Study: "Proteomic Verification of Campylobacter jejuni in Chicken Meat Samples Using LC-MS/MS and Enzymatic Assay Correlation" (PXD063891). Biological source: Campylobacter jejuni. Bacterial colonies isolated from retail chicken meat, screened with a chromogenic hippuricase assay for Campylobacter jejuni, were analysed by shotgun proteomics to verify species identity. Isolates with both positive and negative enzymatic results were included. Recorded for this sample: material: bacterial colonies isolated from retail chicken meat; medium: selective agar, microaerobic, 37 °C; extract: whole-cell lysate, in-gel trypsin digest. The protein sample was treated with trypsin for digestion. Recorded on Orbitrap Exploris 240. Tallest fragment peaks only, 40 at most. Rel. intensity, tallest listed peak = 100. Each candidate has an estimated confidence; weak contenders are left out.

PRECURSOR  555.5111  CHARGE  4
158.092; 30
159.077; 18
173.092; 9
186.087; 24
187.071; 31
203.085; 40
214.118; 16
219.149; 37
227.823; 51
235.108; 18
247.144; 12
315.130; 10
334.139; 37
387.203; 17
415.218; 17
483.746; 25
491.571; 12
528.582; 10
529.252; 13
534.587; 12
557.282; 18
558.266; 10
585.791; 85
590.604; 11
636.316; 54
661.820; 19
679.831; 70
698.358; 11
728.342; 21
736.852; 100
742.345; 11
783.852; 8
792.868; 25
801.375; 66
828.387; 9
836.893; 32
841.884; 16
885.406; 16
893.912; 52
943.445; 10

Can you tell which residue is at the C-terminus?
Arginine (R).

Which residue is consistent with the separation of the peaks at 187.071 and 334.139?
gap=147.068; residue=phenylalanine (F); residue mass=147.068

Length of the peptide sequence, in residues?
Residues: 20.

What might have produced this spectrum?
1) ADFVNAENSTGFHNPREASR [secure, 99%]

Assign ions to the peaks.
- 158.09: y1-NH3
- 159.08: a2
- 186.09: internal NA
- 187.07: b2
- 214.12: internal VN
- 219.15: internal FV-CO
- 247.14: internal FV
- 315.13: internal NAE
- 334.14: b3
- 415.22: y7^2
- 483.75: y8^2
- 491.57: y13^3
- 534.59: y14^3
- 557.28: y9^2
- 558.27: y15^3
- 585.79: y10^2
- 636.32: y11^2
- 679.83: y12^2
- 698.36: y6-NH3
- 728.34: y13-NH3^2
- 736.85: y13^2
- 792.87: y14-NH3^2
- 801.38: y14^2
- 828.39: y15-NH3^2
- 836.89: y15^2
- 885.41: y16-NH3^2
- 893.91: y16^2
- 943.45: y17^2

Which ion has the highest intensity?
At m/z 736.852 the ion is y13^2, which denotes the last 13 residues (NSTGFHNPREASR), charge 2+.

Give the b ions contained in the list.
b2 and b3.